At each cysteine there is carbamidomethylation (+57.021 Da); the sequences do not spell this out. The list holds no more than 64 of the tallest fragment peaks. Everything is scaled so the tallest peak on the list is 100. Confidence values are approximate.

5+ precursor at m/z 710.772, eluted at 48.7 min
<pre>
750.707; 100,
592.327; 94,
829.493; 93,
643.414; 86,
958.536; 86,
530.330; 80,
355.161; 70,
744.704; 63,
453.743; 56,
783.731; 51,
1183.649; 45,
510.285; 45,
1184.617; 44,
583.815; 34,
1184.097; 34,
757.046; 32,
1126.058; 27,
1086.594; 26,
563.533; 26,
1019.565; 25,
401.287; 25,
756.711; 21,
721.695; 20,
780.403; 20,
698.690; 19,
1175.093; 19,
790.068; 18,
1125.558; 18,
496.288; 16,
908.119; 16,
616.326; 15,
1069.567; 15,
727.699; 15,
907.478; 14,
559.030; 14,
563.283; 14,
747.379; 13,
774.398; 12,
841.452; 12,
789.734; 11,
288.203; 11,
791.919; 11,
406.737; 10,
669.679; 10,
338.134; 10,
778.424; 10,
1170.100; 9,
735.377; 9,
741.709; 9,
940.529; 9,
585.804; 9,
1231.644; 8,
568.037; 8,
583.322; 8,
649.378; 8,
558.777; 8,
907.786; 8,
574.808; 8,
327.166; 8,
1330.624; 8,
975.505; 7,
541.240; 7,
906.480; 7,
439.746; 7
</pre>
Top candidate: IREIHEQIPDTHLVMHGSSSVPQEWLEIIR (99%)
Molecular formula: C157H249N45O47S
Calculated monoisotopic mass: 3548.8198 Da
Matched intensity: 70%
Stretches of unproven order: I1-H5, P9-D10, T11-H12, M15-H16, I29-R30
Explained peaks:
592.327	y9²⁺
829.493	y6
643.414	y5
958.536	y7
530.330	y4
355.161	internal PQE
453.743	b7²⁺
1183.649	y9
510.285	b8²⁺
583.815	y9-NH3²⁺
1184.097	b21²⁺
757.046	b20³⁺ isotope
1126.058	b20-NH3²⁺
1086.594	y8
1019.565	b8
401.287	y3
756.711	b20³⁺
698.690	b18³⁺
1175.093	b21-H2O²⁺
790.068	b21³⁺ isotope
1125.558	b20-H2O²⁺
908.119	b24³⁺ isotope
616.326	b10²⁺
1069.567	y8-NH3
727.699	b19³⁺
841.452	b14²⁺
789.734	b21³⁺
288.203	y2
791.919	b13²⁺
406.737	y6-NH3²⁺
669.679	b17³⁺
778.424	b6
735.377	b12²⁺
940.529	y7-H2O
1231.644	b10
583.322	y9-H2O²⁺
649.378	b5
907.786	b24³⁺
975.505	b16²⁺
541.240	internal PQEW
906.480	b7

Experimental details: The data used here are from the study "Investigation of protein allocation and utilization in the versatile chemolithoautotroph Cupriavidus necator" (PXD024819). Source species: Cupriavidus necator H16. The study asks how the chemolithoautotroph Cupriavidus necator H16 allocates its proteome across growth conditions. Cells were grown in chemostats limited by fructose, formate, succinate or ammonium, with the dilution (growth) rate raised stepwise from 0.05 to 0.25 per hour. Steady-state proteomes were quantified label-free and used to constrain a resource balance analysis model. Experimental condition: strain: H16 (DSM 428); genome: GCA_000009285.2; material: whole cells; setting: chemostat steady state; medium: minimal medium, ammonium limitation (fructose carbon source); dilution rate: 0.20 per hour. Digestion: trypsin. Spectra were recorded on Q Exactive HF using HCD fragmentation.